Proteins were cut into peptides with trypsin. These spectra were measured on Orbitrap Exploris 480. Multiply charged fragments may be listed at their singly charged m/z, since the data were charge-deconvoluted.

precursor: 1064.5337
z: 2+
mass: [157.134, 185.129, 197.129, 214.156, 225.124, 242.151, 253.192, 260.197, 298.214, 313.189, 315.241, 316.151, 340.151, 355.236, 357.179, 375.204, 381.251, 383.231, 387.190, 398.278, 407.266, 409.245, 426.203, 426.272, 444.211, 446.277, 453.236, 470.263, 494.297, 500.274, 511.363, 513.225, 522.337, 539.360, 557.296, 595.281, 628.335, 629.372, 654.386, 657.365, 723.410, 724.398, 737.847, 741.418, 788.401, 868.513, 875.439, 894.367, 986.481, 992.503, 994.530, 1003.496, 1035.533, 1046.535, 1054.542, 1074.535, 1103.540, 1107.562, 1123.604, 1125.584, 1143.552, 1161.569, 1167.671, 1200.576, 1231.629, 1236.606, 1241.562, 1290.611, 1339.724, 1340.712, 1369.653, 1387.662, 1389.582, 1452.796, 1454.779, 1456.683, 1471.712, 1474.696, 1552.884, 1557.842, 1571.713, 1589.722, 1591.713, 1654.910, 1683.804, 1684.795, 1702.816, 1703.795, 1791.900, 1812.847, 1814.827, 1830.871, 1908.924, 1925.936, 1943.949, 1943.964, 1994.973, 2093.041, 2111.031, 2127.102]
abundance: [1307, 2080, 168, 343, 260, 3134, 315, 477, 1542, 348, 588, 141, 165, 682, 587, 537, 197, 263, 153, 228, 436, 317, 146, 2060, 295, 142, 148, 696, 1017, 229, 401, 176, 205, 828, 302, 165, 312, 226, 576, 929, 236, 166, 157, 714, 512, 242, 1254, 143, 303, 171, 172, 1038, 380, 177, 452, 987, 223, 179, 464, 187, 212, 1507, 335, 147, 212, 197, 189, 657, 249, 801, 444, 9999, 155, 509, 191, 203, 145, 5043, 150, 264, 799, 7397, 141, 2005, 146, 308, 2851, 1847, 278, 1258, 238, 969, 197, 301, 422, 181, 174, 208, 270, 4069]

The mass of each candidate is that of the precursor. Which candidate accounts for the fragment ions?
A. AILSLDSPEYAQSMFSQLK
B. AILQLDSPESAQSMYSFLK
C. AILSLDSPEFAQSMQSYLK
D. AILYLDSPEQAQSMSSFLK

B
Matches (b and y ions) = 5 for A, 26 for B, 5 for C and 7 for D.

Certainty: very strong, 99%
Ions assigned: y2 (260.197), y3 (407.266), y4 (494.297), y5 (657.365), y6 (788.401), y7 (875.439), y8 (1003.496), y9 (1074.535), y10 (1161.569), y11 (1290.611), y12 (1387.662), y13 (1474.696), y13++ (737.847), y14 (1589.722), y15 (1702.816), y16 (1830.871), y17 (1943.949), b2 (185.129), b3 (298.214), b4 (426.272), b5 (539.360), b6 (654.386), b7 (741.418), b10 (1054.542), b11 (1125.584), b14 (1471.712), y8-NH3 (986.481), y10-H2O (1143.552), y12-H2O (1369.653), y13-H2O (1456.683), y14-H2O (1571.713), y15-H2O (1684.795), y16-H2O (1812.847), y17-H2O (1925.936), b4-NH3 (409.245), b5-NH3 (522.337), b7-H2O (723.410), b7-NH3 (724.398), b11-H2O (1107.562), b12-NH3 (1236.606), b16-H2O (1703.795), a2 (157.134), a4 (398.278), a5 (511.363), internal LQ-CO (214.156), internal LQ (242.151), internal LDS (316.151), internal ILQ (355.236), internal QLD (357.179), internal QLDS (444.211), internal LQLD (470.263)